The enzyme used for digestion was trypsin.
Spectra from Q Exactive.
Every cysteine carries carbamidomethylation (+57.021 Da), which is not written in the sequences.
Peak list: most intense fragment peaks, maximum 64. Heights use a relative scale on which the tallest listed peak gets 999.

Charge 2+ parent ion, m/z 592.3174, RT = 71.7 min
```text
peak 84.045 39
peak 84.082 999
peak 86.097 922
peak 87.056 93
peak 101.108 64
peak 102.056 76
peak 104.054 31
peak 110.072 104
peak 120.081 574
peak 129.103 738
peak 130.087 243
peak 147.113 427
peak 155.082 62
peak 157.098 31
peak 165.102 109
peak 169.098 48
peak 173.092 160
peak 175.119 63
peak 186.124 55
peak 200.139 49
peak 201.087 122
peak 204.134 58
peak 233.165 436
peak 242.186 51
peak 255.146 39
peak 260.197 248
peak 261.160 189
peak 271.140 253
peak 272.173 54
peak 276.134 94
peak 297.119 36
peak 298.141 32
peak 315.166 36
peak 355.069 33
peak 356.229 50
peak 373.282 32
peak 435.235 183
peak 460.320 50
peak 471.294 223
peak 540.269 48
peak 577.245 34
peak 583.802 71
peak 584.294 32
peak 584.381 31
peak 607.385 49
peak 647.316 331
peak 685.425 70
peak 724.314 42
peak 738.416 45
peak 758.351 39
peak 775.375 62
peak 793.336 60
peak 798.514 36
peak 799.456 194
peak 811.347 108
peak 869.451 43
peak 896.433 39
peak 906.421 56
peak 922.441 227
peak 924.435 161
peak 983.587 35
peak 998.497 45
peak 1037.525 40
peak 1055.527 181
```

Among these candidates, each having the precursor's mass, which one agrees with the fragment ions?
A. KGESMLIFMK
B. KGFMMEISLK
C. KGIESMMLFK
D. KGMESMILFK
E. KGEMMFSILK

Pick E, KGEMMFSILK. For the b and y ions, the match counts are 8 for A, 10 for B, 5 for C, 6 for D and 17 for E.

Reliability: almost certain
What each peak is: 84.082 -> imm. K-NH3, 86.097 -> imm. L/I, 129.103 -> y(1)-H2O, 120.081 -> imm. F, 147.113 -> y(1), 260.197 -> y(2), 130.087 -> y(1)-NH3, 435.235 -> y(7)^2, 1055.527 -> y(9), 924.435 -> b(8), 811.347 -> b(7), 102.056 -> imm. E, 583.802 -> p-NH3^2, 101.108 -> a(1), 793.336 -> b(7)-H2O, 906.421 -> b(8)-H2O, 186.124 -> b(2), 242.186 -> y(2)-H2O, 460.320 -> y(4), 607.385 -> y(5), 169.098 -> b(2)-NH3, 738.416 -> y(6), 998.497 -> y(8), 869.451 -> y(7), 724.314 -> b(6), 1037.525 -> b(9), 896.433 -> a(8), 84.045 -> imm. E-H2O, 315.166 -> b(3), 577.245 -> b(5), 373.282 -> y(3), 298.141 -> b(3)-NH3, 104.054 -> imm. M